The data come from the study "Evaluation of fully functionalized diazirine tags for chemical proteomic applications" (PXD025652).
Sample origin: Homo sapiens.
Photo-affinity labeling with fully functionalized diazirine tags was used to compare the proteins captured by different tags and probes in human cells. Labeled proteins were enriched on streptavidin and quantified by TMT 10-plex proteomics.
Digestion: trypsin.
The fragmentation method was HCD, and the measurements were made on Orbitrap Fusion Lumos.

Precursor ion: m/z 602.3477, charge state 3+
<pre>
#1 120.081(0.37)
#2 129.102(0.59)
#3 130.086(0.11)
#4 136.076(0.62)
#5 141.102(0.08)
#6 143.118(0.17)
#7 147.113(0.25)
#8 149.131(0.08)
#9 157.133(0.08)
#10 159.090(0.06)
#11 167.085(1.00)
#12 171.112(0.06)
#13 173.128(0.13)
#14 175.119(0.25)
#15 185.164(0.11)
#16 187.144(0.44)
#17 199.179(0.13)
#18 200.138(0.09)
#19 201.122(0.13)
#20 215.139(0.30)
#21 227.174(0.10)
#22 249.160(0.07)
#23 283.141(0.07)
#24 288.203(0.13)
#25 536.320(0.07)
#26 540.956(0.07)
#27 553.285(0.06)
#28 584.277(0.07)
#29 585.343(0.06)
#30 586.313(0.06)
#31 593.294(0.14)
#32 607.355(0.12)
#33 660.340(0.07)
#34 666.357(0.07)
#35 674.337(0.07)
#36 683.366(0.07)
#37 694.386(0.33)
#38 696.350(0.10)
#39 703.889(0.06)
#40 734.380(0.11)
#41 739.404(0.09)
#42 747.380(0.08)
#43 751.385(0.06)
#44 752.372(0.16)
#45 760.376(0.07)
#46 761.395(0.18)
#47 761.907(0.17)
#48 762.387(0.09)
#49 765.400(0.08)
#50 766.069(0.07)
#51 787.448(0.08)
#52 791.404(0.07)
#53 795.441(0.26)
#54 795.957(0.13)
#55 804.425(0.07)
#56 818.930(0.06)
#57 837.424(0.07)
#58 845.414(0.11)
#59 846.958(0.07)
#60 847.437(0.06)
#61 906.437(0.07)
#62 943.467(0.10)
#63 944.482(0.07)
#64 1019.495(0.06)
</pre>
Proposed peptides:
1. TLLAKAVANQTSATFLR - almost certain, 99%
Molecular formula: C80H137N23O24; Calculated mass: 1804.0207 Da; Share of listed intensity explained: 28%; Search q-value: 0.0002; Species: Homo sapiens; Measured neutral mass: 1804.021 Da
Annotated peaks:
187.144	a2
120.081	immonium F
694.386	y6
215.139	b2
795.441	y7
175.119	y1
795.957	y15++
288.203	y2
607.355	y5
739.404	y14++
787.448	y15-NH3++
536.320	y4
703.889	y13++